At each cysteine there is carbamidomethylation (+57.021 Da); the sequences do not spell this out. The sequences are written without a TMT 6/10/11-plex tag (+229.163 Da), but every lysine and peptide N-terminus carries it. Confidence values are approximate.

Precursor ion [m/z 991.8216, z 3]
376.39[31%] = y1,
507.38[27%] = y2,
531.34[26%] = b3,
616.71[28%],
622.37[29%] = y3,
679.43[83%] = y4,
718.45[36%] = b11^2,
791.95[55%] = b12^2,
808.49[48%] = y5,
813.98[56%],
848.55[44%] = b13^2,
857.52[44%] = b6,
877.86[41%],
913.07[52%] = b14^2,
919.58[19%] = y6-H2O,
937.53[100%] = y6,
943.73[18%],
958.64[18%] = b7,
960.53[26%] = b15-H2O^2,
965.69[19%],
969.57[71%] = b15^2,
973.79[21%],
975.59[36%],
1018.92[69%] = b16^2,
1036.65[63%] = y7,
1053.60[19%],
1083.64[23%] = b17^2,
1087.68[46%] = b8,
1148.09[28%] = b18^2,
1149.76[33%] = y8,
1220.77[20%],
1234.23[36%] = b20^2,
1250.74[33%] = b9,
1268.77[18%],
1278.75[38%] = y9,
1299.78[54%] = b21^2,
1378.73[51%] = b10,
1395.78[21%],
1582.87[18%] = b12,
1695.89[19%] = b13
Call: SVDPTQTEYQGM[Oxidation]IEIVEEGDMK (prob. 99%)
PTMs: oxidation on M12 | Formula: C121[13C]8H207N27[15N]2O46S2 | Calculated mass: 2972.4401 Da | Precursor error: +1.0 ppm | Bonds covered: 17 of 21 | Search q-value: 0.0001 | From protein: Cold shock domain-containing protein E1 (CSDE1, O75534) | Species: Homo sapiens | Stretches of unproven order: S1-D3, P4-Q6

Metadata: This sample is of Homo sapiens origin. Urea lysis, reduction/alkylation, methanol/chloroform precipitation, LysC/trypsin digestion, TMT 11-plex labelling, high-pH reversed-phase fractionation into 24 pooled fractions; nanoLC 190 min gradient on Orbitrap Fusion Lumos. Proteolytic enzyme: trypsin. These are CID spectra acquired on Orbitrap Fusion Lumos. Expect fragment mass errors of up to 0.5 m/z.